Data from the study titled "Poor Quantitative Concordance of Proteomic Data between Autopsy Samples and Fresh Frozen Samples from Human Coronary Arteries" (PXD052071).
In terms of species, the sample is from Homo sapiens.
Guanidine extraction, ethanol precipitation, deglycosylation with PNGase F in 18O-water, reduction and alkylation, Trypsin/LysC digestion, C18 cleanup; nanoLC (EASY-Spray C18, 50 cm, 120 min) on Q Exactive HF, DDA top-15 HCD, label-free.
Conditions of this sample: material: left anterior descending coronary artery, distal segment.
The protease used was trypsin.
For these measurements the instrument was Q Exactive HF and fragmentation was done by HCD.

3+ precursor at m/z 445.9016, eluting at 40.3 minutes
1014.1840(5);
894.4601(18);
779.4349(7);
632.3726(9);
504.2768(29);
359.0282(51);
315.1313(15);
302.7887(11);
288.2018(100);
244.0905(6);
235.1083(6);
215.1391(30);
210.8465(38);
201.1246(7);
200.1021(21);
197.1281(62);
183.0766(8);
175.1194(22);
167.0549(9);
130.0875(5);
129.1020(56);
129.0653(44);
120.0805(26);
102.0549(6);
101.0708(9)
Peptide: QEAILNYESLR
Probability: 0.90
Also possible: EIAQDFKTDLR, 0.10
Modifications: none
Monoisotopic mass: 1334.6830 Da
Precursor error: -0.0 ppm
Bond coverage: 4 of 10
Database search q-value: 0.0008
Protein match: GRIP and coiled-coil domain-containing protein 2 (GCC2, Q8IWJ2)
Residues: 474-484
Taxon: Homo sapiens
Neutral mass: 1334.683 Da
Stretches of unproven order: Q1-I4, L5-Y7, E8-S9
Assigned peaks, taking the likeliest candidate: 288.2018 (y2) | 504.2768 (y4) | 175.1194 (y1) | 894.4601 (y7) | 101.0708 (a1) | 102.0549 (immonium E)